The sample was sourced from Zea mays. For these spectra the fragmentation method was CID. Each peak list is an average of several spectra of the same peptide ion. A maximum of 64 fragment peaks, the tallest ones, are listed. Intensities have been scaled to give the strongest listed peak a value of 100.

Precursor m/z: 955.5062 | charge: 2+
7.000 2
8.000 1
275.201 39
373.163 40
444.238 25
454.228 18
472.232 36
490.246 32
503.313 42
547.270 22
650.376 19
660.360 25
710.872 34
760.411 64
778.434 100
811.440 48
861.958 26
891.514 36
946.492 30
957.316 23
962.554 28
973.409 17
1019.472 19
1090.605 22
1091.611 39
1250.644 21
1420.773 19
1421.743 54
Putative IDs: {"STTTVGLC(+57.02)QALGAFLDKK": 0.99}
Mods: carbamidomethylation on C8
Chemical formula: C83H140N22O27S
Intensity explained: 71%
Bond coverage: 11 of 17
Residues the ladder does not order: S1-T4, G12-A13, L15-D16
What each peak is:
* 275.20 = y2
* 373.16 = b4-H2O
* 472.23 = b5-H2O
* 490.25 = b5
* 503.31 = y4
* 547.27 = b6
* 650.38 = y5
* 660.36 = b7
* 710.87 = y13²⁺
* 760.41 = y14²⁺
* 778.43 = y7
* 891.51 = y8
* 946.49 = p-H2O²⁺
* 962.55 = y9
* 1019.47 = b10
* 1090.61 = y10
* 1250.64 = y11
* 1420.77 = y13